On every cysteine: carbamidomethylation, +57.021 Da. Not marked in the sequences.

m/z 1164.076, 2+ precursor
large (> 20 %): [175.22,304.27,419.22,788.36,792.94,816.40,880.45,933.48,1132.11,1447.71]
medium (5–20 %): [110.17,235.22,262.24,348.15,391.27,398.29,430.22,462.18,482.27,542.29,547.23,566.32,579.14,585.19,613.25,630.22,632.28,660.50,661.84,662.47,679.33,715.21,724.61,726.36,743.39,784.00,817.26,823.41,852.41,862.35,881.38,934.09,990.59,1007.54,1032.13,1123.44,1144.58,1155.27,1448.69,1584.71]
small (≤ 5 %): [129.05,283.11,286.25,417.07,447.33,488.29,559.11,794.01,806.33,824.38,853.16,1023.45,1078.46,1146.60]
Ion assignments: 110.17 -> H immonium | 175.22 -> y1 | 286.25 -> y2-H2O | 304.27 -> y2 | 348.15 -> b3 | 419.22 -> y3 | 462.18 -> b4 | 542.29 -> b5-NH3 | 547.23 -> y4 | 559.11 -> b5 | 613.25 -> b6-NH3 | 630.22 -> b6 | 660.50 -> y5 | 715.21 -> a7 or y13-H2O++ | 724.61 -> y13++ | 726.36 -> b7-NH3 | 743.39 -> b7 | 784.00 -> y14-H2O++ | 792.94 -> y14++ | 806.33 -> y6-NH3 | 823.41 -> y6 | 824.38 -> y6 M+1 | 852.41 -> a8 | 862.35 -> b8-H2O | 880.45 -> b8 | 881.38 -> b8 M+1 | 933.48 -> y17++ | 1007.54 -> y8 | 1078.46 -> y9 | 1144.58 -> b11-H2O | 1155.27 -> p-H2O++ | 1447.71 -> y13 | 1448.69 -> y13 M+1 | 1584.71 -> y14
Sequence: AEM(+15.99)NPALHPGQSAAIYLKDER
Estimated confidence: 99%
Molecular formula: C100H159N29O33S; Calculated mass: 2326.1376 Da; Bonds covered: 14 of 20; Observed mass: 2326.137 Da

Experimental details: Conditions of this sample: organism: Salmonella enterica serovar Typhimurium; material: cells; medium: M9CA medium with glucose. enzyme=trypsin. The mass spectrometer used for acquisition was Orbitrap Fusion Lumos. Fragment tolerance: 0.5 m/z.